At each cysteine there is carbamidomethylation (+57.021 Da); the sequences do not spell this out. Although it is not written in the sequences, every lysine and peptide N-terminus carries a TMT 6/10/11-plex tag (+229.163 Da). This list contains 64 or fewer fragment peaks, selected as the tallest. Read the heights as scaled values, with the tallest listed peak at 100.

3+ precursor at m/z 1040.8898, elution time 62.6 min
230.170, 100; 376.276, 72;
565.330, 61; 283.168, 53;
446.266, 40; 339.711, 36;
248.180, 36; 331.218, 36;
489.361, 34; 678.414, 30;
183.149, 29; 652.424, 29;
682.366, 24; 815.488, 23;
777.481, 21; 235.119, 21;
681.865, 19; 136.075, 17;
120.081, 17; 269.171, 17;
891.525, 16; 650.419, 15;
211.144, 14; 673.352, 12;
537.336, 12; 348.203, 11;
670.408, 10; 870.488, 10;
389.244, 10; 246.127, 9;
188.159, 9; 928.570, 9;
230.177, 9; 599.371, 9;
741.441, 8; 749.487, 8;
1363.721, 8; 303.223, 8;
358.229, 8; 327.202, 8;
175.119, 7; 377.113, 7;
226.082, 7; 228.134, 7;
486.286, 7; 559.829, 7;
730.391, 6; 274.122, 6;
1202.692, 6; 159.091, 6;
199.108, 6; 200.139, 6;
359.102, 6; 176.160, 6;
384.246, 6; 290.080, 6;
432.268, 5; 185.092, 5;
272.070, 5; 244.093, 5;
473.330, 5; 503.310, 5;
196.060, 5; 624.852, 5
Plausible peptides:
  TPHLVNLNEDPLMSECLLYYIK	0.99
Formula: C136[13C]8H228N30[15N]2O40S2 | Monoisotopic mass: 3119.6441 Da | Cleavages seen: 13 of 21 | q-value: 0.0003 | Neutral mass: 3119.648 Da | Residues whose order the peaks leave open: P2-H3, L7-N8, E9-D10, L12-L17
Peak annotations: imm(Y) = 136.075, int(PL-CO) = 183.149, int(NL-CO) = 200.139, int(PL) = 211.144, int(NE-H2O) = 226.082, int(NL) = 228.134, whole tag = 230.170, int(PH) = 235.119, int(NE) = 244.093, int(CL-CO) = 246.127, int(EC-H2O) = 272.070, int(CL) = 274.122, b3++ = 283.168, int(EC) = 290.080, a1 = 303.223, int(LVN) = 327.202, b1 = 331.218, b4++ = 339.711, int(PHL) = 348.203, int(SEC-H2O) = 359.102, y1 = 376.276, int(SEC) = 377.113, b5++ = 389.244, b6++ = 446.266, y2 = 489.361, a3 = 537.336, b8++ = 559.829, b3 = 565.330, a4 = 650.419, y3 = 652.424, b10-NH3++ = 673.352, b4 = 678.414, b10++ = 681.865, b10++ M+1 = 682.366, b11++ = 730.391, a5 = 749.487, b5 = 777.481, y4 = 815.488, b6 = 891.525, y5 = 928.570

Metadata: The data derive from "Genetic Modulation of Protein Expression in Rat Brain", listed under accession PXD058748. The sample was obtained from Rattus norvegicus. Sample conditions: material: whole brain. The sample was digested using trypsin. Instrument: Orbitrap Fusion (fragmentation by HCD).